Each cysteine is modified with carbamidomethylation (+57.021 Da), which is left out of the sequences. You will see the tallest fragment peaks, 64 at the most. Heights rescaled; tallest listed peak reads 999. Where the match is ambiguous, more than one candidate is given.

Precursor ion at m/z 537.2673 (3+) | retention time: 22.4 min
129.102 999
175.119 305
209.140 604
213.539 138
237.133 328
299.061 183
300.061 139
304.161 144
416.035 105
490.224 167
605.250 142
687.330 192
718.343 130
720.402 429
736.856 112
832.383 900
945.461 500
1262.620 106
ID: HVDAGYEHAREVAR
Posterior probability: 0.60
Also possible: another sequence or form (prob. 0.40)
Neutral mass: 1608.780 Da
Annotation: 175.119 y1, 209.140 a2, 237.133 b2, 687.330 y12++, 718.343 b13++, 736.856 y13++

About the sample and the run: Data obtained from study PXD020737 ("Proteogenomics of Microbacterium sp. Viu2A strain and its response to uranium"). The sample derives from Microbacterium sp. Shotgun proteomics of the bacterium Microbacterium sp. Viu2A exposed to 10 µM uranyl nitrate versus an unexposed control. Cells were sampled 30 min, 4 h and 24 h after exposure, and proteins were identified against a database derived from the strain's complete genome. The sample: strain: Viu2A. The peptides result from digestion with trypsin. Instrument | Q Exactive HF.